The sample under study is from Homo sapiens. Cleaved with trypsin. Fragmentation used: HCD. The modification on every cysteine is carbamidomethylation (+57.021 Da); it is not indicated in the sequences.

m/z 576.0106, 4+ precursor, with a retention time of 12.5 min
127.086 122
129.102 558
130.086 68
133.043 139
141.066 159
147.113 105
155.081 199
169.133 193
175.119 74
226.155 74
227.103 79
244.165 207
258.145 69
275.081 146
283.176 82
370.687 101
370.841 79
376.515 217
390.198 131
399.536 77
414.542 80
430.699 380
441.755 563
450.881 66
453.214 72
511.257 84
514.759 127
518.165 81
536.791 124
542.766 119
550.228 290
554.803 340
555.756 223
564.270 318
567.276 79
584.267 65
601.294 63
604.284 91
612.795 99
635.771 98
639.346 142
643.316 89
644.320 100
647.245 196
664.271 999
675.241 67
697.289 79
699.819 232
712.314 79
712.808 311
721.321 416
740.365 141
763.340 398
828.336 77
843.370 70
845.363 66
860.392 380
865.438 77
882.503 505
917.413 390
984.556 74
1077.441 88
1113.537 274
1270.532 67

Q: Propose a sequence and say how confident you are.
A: [Carbamyl]-KKGEDEDKGPPCGPVNCNEK (prob. 99%)

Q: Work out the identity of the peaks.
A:
mz,ion
127.09,int. GP-CO
129.10,y1-H2O
130.09,y1-NH3
133.04,Imm-C(cam)
147.11,y1
155.08,int. GP
258.15,y2-H2O
275.08,int. NC
283.18,b2-NH3
376.52,b10+++
390.20,y3
430.70,y7++
518.17,int. NCNE
550.23,y4
555.76,b10-NH3++
564.27,b10++
584.27,b5-NH3
601.29,b5
604.28,b11-NH3++
612.80,b11++
647.25,y5-NH3
664.27,y5
712.81,b13-NH3++
721.32,b13++
763.34,y6
828.34,b7-NH3
843.37,y7-NH3
845.36,b7
860.39,y7
917.41,y8
1077.44,y9

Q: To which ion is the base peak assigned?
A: That peak, m/z 664.271, is y5: the last 5 residues (NCNEK), charge 1+.